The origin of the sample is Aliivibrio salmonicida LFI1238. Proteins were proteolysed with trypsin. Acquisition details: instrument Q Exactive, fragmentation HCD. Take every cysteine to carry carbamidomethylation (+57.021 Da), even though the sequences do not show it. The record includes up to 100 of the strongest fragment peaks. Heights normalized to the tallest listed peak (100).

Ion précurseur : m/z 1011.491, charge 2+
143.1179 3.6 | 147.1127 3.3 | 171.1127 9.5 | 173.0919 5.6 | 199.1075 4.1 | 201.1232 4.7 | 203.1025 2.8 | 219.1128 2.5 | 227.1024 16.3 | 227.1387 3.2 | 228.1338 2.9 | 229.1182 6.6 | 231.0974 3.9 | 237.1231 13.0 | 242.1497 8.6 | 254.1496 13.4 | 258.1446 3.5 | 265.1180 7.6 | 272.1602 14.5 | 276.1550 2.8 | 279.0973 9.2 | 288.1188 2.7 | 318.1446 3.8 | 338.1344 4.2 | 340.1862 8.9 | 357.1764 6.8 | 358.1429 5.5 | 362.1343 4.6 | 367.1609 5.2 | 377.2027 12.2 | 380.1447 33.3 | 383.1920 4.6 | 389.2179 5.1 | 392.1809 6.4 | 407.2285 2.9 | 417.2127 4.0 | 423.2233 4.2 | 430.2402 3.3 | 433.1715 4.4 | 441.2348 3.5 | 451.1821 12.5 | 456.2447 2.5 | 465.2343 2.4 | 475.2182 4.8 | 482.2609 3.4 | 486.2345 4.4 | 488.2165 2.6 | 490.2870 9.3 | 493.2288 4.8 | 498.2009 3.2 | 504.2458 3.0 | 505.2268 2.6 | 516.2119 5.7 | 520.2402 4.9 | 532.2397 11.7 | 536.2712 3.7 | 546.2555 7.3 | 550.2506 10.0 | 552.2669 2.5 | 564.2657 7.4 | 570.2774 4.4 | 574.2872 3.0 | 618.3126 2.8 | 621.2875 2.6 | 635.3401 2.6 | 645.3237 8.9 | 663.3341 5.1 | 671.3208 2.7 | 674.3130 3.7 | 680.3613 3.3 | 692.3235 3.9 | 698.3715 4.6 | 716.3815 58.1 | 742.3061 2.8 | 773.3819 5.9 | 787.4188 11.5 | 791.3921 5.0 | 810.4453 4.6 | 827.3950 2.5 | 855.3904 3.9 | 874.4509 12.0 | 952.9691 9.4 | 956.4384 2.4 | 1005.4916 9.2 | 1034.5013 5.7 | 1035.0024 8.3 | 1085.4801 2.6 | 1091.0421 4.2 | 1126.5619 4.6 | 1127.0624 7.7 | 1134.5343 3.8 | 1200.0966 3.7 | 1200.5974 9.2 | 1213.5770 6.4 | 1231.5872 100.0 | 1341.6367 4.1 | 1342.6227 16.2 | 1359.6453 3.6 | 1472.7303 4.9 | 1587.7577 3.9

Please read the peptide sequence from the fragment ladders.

The precursor at m/z 1011.491 with charge 2+ has a neutral mass of 2020.967 Da.

y ions read from the C-terminal end; the starting point is water plus a proton (19.018):
y1 147.1127: +128.0949 = K
y2 276.1550: +129.0423 = E
y3 377.2027: +101.0477 = T
y4 490.2870: +113.0843 = L/I
y6 716.3815: +226.0945 = a gap consistent with E + P
y7 787.4188: +71.0373 = A
y8 874.4509: +87.0321 = S
y9 1005.4916: +131.0407 = M
y10 1134.5343: +129.0427 = E
y11 1231.5872: +97.0529 = P
y12 1359.6453: +128.0581 = Q
y13 1472.7303: +113.0850 = L/I
y14 1587.7577: +115.0274 = D
What is left from the last y ion to MH+: 434.22 = a gap of unknown composition

Beginning at a proton (1.007), read the b ions from the N-terminus:
b2 171.1127: +170.1054 = a gap consistent with A + V, or G + L/I
b3 272.1602: +101.0475 = T
b5 550.2506: +278.0904 = a gap consistent with D + Y, or F + M, or M + M(+15.99)
b6 663.3341: +113.0835 = L/I
b7 791.3921: +128.0580 = Q

Between the cleavages of b 272.1602 and y 1587.7577, by the precursor mass: 163.06 = Y

Putting the steps together: [170.1054 Da]TYDLQPEMSA[226.0945 Da]LTEK. This is not a full sequence. Read L as L or I.

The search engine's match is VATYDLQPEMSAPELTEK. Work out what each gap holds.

The gap of 170.1054 is VA, calculated 170.106.
The gap of 226.0945 is PE, calculated 226.095.
Its calculated mass is 2020.966 Da, and the precursor gives 2020.967.

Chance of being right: 0.99
Fragment assignments: y1 147.1127; y2 276.1550; y3 377.2027; y4 490.2870; y6 716.3815; y7 787.4188; y8 874.4509; y9 1005.4916; y10 1134.5343; y11 1231.5872; y12 1359.6453; y13 1472.7303; y14 1587.7577; b2 171.1127; b3 272.1602; b5 550.2506; b6 663.3341; b7 791.3921; y2-H2O 258.1446; y6-H2O 698.3715; y11-H2O 1213.5770; y12-H2O 1341.6367; y12-NH3 1342.6227; y12-H2O++ 671.3208; b3-H2O 254.1496; b4-H2O 417.2127; b5-H2O 532.2397; b6-H2O 645.3237; b7-H2O 773.3819; a2 143.1179; a6 635.3401; internal-AT 173.0919; internal-PE-CO 199.1075; internal-DL-CO 201.1232; internal-TE-CO 203.1025; internal-PE 227.1024; internal-DL 229.1182; internal-TE 231.0974; internal-TY-CO 237.1231; internal-LQ 242.1497; internal-TY 265.1180; internal-YD 279.0973; internal-PEL 340.1862; internal-DLQ 357.1764; internal-PEM 358.1429; internal-TYD-H2O 362.1343; internal-TYD 380.1447; internal-YDL 392.1809; internal-PELT 441.2348; internal-ATYD 451.1821; internal-TYDL 493.2288; internal-PEMSA 516.2119; internal-YDLQ 520.2402; internal-PELTE 570.2774